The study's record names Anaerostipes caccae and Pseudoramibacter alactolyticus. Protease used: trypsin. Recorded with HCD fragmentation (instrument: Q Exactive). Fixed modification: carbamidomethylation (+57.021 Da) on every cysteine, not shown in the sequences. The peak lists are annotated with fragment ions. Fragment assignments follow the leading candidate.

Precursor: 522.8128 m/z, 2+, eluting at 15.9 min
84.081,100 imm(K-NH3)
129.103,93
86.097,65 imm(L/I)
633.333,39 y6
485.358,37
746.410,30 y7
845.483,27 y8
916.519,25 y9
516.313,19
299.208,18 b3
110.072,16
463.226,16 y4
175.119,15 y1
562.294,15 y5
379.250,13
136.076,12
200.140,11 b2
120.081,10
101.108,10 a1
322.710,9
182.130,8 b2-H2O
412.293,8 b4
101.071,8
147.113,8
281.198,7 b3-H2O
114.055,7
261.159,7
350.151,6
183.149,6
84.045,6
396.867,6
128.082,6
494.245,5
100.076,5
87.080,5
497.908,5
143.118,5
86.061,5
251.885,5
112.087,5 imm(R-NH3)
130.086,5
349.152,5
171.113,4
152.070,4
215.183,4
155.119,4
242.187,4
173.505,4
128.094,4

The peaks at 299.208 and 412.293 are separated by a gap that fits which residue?
The distance between the peaks is 113.085, which fits the residue mass of leucine or isoleucine (L/I), 113.084.

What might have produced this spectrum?
KAVIAVSSNR (99%)

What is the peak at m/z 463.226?
m/z 463.226 is labelled y4, which refers to the last 4 residues (SSNR), charge 1+.

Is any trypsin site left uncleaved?
1, on the C-terminal side of K1.